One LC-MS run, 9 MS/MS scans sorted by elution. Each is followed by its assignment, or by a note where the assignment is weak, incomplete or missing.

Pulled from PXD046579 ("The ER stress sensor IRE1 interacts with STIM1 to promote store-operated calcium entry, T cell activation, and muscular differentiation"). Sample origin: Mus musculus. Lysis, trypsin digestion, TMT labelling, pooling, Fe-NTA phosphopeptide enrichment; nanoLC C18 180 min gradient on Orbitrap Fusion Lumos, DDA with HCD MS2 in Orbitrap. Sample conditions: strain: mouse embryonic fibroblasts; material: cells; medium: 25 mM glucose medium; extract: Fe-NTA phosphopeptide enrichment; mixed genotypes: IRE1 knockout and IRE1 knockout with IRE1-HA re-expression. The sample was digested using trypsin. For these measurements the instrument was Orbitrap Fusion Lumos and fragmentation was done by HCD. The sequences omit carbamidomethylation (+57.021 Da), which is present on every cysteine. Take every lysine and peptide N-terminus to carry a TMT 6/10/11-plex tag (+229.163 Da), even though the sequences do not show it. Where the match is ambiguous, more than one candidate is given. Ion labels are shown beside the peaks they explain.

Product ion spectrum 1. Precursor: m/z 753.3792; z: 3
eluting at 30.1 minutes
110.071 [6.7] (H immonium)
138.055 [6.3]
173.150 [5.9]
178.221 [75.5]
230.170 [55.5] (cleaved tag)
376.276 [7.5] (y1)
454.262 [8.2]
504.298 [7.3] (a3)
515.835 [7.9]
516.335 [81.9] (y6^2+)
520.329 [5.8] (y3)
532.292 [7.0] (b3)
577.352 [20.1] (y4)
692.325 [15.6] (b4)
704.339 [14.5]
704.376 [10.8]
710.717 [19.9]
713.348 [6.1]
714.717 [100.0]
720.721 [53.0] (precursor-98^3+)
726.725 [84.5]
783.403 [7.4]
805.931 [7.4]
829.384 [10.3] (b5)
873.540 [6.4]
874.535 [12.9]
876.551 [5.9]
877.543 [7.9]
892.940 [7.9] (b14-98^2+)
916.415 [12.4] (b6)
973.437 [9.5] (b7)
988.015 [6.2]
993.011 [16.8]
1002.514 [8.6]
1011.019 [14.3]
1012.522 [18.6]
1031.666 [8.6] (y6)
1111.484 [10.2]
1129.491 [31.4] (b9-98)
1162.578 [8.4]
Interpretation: SSQCHSGSS[Phospho]PKGSGK
Posterior probability: 90%
Alternative assignments: SSQCHSGS[Phospho]SPKGSGK (5%)
Elemental formula: C81[13C]12H156N24[15N]3O33PS
Matched intensity: 42%

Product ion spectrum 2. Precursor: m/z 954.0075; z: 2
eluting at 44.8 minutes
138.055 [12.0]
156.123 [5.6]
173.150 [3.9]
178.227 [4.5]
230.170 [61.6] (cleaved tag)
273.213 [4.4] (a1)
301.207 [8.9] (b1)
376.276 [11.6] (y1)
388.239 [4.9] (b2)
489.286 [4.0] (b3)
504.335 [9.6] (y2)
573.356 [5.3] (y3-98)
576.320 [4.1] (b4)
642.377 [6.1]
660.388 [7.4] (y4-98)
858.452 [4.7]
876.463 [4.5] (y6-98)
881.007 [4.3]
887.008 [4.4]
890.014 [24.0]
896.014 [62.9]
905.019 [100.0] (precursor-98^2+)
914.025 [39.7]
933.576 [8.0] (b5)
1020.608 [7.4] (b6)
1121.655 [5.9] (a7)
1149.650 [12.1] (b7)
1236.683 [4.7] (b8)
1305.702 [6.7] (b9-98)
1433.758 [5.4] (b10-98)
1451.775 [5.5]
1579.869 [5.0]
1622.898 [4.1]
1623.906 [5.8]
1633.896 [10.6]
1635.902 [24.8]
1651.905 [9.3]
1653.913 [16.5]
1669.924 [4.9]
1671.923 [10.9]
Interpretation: ASTSKSESS[Phospho]QK
Posterior probability: 98%
Alternative assignments: nothing close
Elemental formula: C68[13C]12H139N17[15N]3O30P
Matched intensity: 51%

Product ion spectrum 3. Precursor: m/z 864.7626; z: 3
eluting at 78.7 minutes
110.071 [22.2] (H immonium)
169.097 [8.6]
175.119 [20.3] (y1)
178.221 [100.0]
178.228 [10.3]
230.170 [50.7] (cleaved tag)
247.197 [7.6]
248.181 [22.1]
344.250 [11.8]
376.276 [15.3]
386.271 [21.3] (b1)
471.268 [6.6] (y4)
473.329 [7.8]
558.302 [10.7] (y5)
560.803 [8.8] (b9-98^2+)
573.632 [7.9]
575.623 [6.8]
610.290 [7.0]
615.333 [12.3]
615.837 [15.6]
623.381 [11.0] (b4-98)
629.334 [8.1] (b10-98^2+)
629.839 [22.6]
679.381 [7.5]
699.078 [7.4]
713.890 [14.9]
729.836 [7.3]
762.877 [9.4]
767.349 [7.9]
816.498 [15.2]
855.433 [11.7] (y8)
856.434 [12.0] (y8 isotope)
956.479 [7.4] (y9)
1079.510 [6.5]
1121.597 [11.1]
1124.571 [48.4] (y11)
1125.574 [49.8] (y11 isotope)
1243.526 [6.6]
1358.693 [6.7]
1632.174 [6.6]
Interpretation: RPAS[Phospho]PSSPEHLPATPAESPAQR
Posterior probability: 65%
Alternative assignments: RPASPSS[Phospho]PEHLPATPAESPAQR (10%); RPASPS[Phospho]SPEHLPATPAESPAQR (10%)

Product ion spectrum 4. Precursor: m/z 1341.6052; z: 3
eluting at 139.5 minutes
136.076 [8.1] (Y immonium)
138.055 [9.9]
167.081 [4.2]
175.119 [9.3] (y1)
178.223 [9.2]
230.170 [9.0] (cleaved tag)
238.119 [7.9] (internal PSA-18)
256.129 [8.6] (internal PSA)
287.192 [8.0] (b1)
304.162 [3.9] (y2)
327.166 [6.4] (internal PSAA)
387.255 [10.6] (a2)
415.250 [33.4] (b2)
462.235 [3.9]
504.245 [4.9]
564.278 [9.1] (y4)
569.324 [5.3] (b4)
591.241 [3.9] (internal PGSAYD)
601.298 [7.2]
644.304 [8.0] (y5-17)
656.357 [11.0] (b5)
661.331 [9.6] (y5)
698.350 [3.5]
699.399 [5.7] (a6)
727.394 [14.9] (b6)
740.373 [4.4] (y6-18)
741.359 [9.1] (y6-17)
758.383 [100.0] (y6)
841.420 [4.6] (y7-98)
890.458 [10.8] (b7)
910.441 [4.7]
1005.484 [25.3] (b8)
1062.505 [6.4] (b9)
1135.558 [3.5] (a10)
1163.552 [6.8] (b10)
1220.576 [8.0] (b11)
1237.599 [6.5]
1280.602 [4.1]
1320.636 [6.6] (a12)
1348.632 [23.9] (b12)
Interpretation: GQPGSAYDGTGQPSAAYLSM[Oxidation]SQGAVANANST[Phospho]PPPYER
Posterior probability: 70%
Alternative assignments: GQPGSAYDGTGQPSAAYLSM[Oxidation]SQGAVANANS[Phospho]TPPPYER (5%)

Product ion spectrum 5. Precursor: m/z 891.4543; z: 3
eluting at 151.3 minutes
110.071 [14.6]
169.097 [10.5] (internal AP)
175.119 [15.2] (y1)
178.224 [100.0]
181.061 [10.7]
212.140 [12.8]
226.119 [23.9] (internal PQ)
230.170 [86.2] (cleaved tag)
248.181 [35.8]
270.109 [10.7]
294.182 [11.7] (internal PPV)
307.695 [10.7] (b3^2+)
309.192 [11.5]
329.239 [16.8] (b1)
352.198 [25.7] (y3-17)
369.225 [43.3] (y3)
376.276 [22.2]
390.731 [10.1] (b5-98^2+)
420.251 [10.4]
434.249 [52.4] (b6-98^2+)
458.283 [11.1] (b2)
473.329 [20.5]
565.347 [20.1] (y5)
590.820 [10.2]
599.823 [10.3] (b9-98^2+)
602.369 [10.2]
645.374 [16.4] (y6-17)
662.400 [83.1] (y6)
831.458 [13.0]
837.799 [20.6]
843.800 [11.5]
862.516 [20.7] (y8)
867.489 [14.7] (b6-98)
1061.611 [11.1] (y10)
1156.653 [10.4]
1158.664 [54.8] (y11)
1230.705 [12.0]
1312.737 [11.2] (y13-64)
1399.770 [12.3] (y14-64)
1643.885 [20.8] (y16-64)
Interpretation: VERPS[Phospho]SPFSM[Oxidation]APQASLPPVPPR
Posterior probability: 50%
Alternative assignments: VERPSS[Phospho]PFSM[Oxidation]APQASLPPVPPR (45%)

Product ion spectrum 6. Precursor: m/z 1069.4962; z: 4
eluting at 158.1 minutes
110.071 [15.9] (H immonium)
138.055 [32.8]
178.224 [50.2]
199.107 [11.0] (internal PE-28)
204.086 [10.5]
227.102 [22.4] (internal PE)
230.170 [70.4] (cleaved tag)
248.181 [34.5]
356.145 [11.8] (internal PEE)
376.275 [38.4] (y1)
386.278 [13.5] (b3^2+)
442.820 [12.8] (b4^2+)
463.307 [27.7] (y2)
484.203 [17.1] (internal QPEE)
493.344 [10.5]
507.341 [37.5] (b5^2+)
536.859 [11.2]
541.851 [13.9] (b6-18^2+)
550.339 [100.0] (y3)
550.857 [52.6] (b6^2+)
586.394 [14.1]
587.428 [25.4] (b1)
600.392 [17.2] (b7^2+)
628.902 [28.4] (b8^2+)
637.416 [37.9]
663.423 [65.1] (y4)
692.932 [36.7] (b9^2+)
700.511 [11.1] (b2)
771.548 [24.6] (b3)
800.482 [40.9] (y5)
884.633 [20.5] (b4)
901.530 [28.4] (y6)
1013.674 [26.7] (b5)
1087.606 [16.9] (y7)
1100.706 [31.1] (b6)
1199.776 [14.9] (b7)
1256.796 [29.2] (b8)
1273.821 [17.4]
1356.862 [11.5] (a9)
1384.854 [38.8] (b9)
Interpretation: KIALESVGQPEEQM[Oxidation]ES[Phospho]GNCSGGDDDWTHLSSK
Posterior probability: 50%
Alternative assignments: KIALESVGQPEEQM[Oxidation]ESGNCS[Phospho]GGDDDWTHLSSK (45%)

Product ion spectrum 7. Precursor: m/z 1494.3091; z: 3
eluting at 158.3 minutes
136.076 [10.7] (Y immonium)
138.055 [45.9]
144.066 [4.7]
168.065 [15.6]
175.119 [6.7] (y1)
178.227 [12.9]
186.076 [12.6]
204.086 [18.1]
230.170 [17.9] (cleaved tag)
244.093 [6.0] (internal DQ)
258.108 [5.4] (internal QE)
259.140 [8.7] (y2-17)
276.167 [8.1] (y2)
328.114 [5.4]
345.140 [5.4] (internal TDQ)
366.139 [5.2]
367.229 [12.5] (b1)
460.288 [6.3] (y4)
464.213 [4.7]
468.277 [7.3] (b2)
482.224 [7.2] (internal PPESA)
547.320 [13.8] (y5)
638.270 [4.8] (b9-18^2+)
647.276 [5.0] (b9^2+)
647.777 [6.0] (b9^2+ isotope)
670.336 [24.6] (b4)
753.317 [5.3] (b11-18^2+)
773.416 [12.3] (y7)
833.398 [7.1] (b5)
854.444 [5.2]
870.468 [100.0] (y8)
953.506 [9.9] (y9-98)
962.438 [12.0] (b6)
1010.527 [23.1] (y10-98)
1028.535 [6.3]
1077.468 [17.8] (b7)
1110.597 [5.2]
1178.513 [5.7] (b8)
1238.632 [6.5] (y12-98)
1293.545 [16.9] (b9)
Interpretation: HTSDYEDTDTEGGAYTDQELDETLNDEVGT[Phospho]PPESAITR
Posterior probability: 85%
Alternative assignments: nothing close
Elemental formula: C180[13C]4H280N46[15N]O81P
Matched intensity: 72%

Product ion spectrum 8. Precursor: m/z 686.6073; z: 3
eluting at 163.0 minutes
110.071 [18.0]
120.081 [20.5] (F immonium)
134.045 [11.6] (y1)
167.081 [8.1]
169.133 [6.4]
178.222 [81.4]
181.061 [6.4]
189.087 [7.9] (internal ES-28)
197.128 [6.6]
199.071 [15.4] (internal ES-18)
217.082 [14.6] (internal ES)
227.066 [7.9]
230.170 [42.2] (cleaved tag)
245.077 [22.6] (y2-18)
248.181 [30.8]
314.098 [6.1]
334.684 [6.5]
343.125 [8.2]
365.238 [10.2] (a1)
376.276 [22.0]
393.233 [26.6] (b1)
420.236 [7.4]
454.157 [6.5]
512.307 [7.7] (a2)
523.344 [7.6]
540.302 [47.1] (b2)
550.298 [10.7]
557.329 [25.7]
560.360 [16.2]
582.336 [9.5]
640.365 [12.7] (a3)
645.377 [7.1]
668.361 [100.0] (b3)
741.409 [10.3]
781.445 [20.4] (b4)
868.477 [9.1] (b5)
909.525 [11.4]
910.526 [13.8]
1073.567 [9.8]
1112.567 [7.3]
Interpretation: YFQISQDEDGS[Phospho]ESED
Posterior probability: 50%
Alternative assignments: YFQISQDEDGSES[Phospho]ED (35%)

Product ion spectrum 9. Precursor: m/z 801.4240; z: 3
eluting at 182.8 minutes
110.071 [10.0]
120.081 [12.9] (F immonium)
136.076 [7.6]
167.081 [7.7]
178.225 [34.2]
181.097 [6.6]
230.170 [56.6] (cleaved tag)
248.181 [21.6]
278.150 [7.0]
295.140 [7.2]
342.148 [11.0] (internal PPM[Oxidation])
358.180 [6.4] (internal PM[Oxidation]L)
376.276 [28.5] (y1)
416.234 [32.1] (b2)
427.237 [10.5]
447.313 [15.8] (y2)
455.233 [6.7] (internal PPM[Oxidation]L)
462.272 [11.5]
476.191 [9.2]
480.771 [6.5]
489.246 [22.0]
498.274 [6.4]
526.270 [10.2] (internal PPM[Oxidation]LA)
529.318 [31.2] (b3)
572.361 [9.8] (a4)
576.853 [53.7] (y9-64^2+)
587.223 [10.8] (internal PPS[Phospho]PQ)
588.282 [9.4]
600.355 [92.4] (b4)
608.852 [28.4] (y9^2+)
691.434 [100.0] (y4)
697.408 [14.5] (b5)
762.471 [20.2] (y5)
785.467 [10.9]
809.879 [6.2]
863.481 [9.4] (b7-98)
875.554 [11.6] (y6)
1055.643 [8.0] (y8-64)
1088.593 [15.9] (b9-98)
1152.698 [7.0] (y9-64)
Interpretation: ADLAPPS[Phospho]PQPPM[Oxidation]LAPFAK
Posterior probability: 99%
Alternative assignments: nothing close
Elemental formula: C102[13C]8H175N22[15N]2O31PS
Matched intensity: 75%